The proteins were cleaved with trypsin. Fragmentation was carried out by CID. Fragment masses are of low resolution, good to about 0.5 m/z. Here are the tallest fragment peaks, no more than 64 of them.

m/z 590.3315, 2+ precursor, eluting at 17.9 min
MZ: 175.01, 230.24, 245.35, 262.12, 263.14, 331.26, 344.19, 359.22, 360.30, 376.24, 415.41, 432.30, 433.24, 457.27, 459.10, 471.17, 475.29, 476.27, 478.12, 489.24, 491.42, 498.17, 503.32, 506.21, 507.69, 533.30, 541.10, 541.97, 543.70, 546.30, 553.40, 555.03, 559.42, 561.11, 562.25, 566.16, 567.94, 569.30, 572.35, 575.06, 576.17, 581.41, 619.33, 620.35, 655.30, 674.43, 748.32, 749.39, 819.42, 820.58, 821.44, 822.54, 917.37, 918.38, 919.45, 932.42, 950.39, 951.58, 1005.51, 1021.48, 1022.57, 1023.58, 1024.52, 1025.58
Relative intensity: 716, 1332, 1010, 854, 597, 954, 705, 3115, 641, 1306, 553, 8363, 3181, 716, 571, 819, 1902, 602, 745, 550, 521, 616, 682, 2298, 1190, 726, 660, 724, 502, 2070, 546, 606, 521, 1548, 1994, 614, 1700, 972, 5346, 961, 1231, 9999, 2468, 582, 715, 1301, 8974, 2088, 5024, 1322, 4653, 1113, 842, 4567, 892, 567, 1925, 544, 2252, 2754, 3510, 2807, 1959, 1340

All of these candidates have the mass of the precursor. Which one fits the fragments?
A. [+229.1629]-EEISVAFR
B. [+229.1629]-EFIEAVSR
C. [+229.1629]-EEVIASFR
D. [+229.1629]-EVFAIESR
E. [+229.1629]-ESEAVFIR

Chosen: B ([+229.1629]-EFIEAVSR). b and y ions matched in the spectrum: 4 for A, 13 for B, 4 for C, 7 for D and 5 for E.

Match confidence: almost certain, 99%
Peak annotations: 175.01 y1 | 262.12 y2 | 432.30 y4 | 674.43 y6 | 821.44 y7 | 359.22 b1 | 506.21 b2 | 619.33 b3 | 748.32 b4 | 819.42 b5 | 918.38 b6 | 1005.51 b7 | 344.19 y3-NH3 | 489.24 b2-NH3 | 331.26 a1 | 478.12 a2 | 581.41 p-H2O++ | 360.30 b1 iso1 | 433.24 y4 iso1 | 620.35 b3 iso1 | 749.39 b4 iso1 | 820.58 b5 iso1 | 822.54 y7 iso1 | 919.45 b6 iso1